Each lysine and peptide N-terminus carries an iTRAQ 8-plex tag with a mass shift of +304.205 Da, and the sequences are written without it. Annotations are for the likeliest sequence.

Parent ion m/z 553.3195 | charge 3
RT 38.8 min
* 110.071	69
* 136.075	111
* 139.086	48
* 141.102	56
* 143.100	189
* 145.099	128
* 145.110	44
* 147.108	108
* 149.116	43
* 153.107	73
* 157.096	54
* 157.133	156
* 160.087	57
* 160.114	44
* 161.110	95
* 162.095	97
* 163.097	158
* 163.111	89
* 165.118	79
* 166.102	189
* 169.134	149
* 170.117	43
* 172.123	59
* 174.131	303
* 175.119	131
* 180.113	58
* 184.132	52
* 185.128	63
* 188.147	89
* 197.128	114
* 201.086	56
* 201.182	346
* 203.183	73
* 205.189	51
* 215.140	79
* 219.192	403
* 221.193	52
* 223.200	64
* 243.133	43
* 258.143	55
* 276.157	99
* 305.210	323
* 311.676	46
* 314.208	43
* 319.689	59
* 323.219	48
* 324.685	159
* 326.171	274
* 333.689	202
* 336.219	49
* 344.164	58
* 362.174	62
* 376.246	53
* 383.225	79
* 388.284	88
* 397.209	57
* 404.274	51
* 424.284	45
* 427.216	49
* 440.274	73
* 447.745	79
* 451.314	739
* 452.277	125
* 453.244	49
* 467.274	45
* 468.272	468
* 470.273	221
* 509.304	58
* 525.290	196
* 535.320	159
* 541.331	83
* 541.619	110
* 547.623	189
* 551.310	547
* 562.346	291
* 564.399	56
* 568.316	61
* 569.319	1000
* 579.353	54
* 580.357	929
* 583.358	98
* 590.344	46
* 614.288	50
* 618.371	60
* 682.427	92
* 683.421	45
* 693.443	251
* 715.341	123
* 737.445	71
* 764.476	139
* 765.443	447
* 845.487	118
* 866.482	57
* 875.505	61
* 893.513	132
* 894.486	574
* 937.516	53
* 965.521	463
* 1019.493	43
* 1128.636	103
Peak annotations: 136.075 is immonium Y | 157.133 is int AI-CO | 169.134 is int PV-CO | 185.128 is int AI | 197.128 is int PV | 201.086 is int EA | 215.140 is int IE-CO | 243.133 is int IE | 305.210 is cleaved tag | 326.171 is int PVE | 427.216 is int TPVE | 440.274 is a_1 | 451.314 is y_1 | 468.272 is b_1 | 541.331 is a_2 | 551.310 is b_2-H2O | 562.346 is y_2-H2O | 569.319 is b_2 | 580.357 is y_2 | 693.443 is y_3 | 737.445 is a_4 | 764.476 is y_4 | 765.443 is b_4 | 866.482 is a_5 | 875.505 is y_5-H2O | 893.513 is y_5 | 894.486 is b_5 | 965.521 is b_6
Peptide: YTPVEAIEK
Certainty: very likely, 90%
Mods: only the fixed ones
Molecular formula: C62[13C]14H124N16[15N]2O22
Monoisotopic mass: 1656.9548 Da
Precursor mass error: -10.9 ppm
Matched intensity: 53%
Bonds covered: 7 of 8
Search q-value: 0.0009
Source protein: Complement component C9 (C9, Q3MHN2)
Position in protein: 241-249
Observed mass: 1656.937 Da
Order taken from the database: P3-V4

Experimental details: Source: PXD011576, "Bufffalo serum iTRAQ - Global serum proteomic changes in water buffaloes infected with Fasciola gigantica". The sample derives from Bos taurus. Sample details: material: serum; extract: abundant protein depletion (ProteoMiner), tryptic peptides. Peptides were generated by digestion with trypsin. Instrument and fragmentation method: LTQ Orbitrap, HCD.